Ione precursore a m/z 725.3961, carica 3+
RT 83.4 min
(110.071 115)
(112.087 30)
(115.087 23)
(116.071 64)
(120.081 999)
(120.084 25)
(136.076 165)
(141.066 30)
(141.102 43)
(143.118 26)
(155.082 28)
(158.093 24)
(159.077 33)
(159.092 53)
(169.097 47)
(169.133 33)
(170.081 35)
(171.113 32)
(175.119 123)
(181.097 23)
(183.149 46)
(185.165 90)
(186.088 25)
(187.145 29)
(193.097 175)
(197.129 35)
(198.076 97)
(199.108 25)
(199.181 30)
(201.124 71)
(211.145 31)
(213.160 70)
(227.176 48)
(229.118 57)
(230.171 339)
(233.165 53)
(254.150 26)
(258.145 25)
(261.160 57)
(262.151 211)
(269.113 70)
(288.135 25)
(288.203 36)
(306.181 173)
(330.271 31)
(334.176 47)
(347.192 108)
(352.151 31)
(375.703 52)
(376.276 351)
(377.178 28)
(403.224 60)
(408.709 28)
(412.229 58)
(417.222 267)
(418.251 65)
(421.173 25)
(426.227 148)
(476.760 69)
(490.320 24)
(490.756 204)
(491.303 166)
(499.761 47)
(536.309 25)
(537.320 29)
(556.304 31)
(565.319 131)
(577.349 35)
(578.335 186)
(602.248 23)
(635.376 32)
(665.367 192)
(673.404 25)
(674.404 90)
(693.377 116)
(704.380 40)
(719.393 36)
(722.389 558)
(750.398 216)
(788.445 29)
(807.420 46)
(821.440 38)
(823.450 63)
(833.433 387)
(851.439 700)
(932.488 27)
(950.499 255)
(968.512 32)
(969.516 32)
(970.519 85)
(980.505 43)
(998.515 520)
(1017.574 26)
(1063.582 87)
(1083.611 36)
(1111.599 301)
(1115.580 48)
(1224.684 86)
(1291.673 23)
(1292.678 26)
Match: [TMT6plex]-STFQGTFLLVEGSSDK[TMT6plex] - 80%; else [TMT6plex]-STFQGTFLLEVGSSDK[TMT6plex] - 20%
Precursor neutral mass: 2173.166 Da
Fragment matches (first sequence):
120.08 immonium F
851.44 b6+
722.39 y5+
998.52 b7+
833.43 b6-H2O+
376.28 y1+
230.17 whole tag
1111.60 b8+
950.50 y7+
750.40 b5+
665.37 y4+
578.34 y3+
491.30 y2+
565.32 b3+
693.38 b4+
185.17 int. LV-CO
1063.58 y8+
1224.68 b9+
970.52 a7+
201.12 int. VE-CO
213.16 int. LV
418.25 b2+
823.45 a6+
229.12 int. VE
261.16 int. FL
233.17 int. FL-CO
227.18 int. LL
980.51 b7-H2O+
704.38 y5-H2O+
719.39 parent-H2O+++
1083.61 a8+
159.08 int. GT
141.07 int. GT-H2O
199.18 int. LL-CO
537.32 a3+
377.18 int. TFQ
932.49 y7-H2O+
186.09 int. QG
158.09 int. QG-CO

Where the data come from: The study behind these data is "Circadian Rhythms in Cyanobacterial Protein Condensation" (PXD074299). The sample analysed here came from Synechococcus elongatus PCC 7942 = FACHB-805. Sample details: strain: PCC 7942; time: dawn; extract: soluble supernatant fraction. The digestion used trypsin. Note that the data were acquired on Orbitrap Fusion Lumos with HCD fragmentation.